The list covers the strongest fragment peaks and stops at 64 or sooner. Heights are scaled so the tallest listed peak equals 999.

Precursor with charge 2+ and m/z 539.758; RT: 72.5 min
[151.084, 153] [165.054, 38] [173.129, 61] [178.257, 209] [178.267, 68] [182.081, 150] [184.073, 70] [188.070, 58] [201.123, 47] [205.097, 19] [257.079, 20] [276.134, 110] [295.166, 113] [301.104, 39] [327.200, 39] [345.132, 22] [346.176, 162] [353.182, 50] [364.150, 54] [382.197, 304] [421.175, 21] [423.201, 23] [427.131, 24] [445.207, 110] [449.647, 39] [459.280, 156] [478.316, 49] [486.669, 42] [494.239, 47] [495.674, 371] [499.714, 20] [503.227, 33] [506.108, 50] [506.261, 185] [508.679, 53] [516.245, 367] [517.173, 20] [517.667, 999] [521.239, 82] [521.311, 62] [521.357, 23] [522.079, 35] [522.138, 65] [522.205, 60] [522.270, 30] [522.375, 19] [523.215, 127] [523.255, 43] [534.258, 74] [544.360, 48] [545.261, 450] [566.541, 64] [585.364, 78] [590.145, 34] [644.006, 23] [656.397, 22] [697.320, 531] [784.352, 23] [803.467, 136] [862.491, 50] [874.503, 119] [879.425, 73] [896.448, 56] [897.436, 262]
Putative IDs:
1. AEYGLYSIY: firm, 99%
Bonds covered: 6 of 8
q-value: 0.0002
Protein's organism: Homo sapiens
Order taken from the database: A1-Y3
Assigned peaks: 182.081 [y1], 295.166 [y2], 364.150 [b3], 382.197 [y3], 421.175 [b4], 506.261 [a5], 516.245 [b5-H2O], 534.258 [b5], 545.261 [y4], 697.320 [b6], 784.352 [b7], 879.425 [b8-H2O], 897.436 [b8]
Probably co-isolated: KETIIAFAW, charge 2, m/z 539.80; its peaks: 205.097 [y1], 276.134 [y2], 423.201 [y3], 494.239 [y4], 585.364 [b5], 656.397 [b6], 803.467 [b7], 874.503 [b8]

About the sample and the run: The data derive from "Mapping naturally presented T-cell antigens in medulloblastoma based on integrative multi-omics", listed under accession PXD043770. The origin of the sample is Homo sapiens. Conditions of this sample: material: brain tumor tissue; clinical group: medulloblastoma; extract: HLA class I immunoprecipitation (W6/32). Digestion enzyme: none used. Instrument and fragmentation method: Orbitrap Fusion Lumos, CID.